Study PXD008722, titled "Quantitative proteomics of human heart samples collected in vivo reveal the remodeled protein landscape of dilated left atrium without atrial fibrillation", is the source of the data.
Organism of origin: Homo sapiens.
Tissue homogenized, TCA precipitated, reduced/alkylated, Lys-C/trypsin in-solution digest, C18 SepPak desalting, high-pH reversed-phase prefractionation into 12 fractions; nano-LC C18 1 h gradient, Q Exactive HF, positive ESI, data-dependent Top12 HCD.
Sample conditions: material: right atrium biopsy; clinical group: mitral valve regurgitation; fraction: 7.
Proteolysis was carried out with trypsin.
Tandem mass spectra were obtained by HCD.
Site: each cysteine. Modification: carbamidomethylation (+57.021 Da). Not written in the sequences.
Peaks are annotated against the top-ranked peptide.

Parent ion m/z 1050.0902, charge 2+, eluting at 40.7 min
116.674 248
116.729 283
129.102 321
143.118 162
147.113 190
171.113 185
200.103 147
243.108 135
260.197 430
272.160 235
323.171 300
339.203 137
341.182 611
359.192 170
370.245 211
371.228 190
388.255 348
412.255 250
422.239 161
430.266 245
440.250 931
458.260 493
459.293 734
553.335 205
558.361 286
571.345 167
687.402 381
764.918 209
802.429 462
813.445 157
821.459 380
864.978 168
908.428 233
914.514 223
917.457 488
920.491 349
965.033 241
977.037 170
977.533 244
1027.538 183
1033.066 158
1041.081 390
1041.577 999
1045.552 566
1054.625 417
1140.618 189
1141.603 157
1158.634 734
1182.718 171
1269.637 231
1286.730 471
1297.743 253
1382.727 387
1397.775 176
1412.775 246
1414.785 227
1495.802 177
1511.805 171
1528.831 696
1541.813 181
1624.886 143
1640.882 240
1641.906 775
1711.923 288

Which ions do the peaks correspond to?
129.102 = y1-H2O, 143.118 = a2, 147.113 = y1, 171.113 = b2, 200.103 = internal-AQ, 243.108 = internal-NQ, 260.197 = y2, 272.160 = b3, 341.182 = b4-H2O, 359.192 = b4, 370.245 = y3-H2O, 371.228 = y3-NH3, 388.255 = y3, 412.255 = internal-VAQL, 430.266 = a5, 440.250 = b5-H2O, 458.260 = b5, 459.293 = y4, 553.335 = b6-H2O, 558.361 = y5, 571.345 = b6, 687.402 = y6, 764.918 = y13++, 802.429 = y7, 813.445 = b8, 821.459 = y14++, 914.514 = y16++, 917.457 = y8, 920.491 = b17++, 965.033 = y17++, 977.037 = b18++, 977.533 = b18++ isotope, 1027.538 = y9-H2O, 1041.081 = p-H2O++, 1041.577 = p-NH3++, 1045.552 = y9, 1054.625 = b10, 1140.618 = y10-H2O, 1141.603 = y10-NH3, 1158.634 = y10, 1182.718 = b11, 1286.730 = y11, 1297.743 = b12, 1412.775 = b13, 1414.785 = y12, 1511.805 = y13-NH3, 1528.831 = y13, 1541.813 = b14, 1624.886 = y14-NH3, 1640.882 = b15, 1641.906 = y14, 1711.923 = b16

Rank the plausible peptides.
  GLTSVINQKLKDDEVAQLK	99%

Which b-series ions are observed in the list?
b2, b3, b4, b5, b6, b8, b10, b11, b12, b13, b14, b15, b16, b17 and b18.

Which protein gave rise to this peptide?
L-lactate dehydrogenase B chain (LDHB, P07195), residues 300 to 318.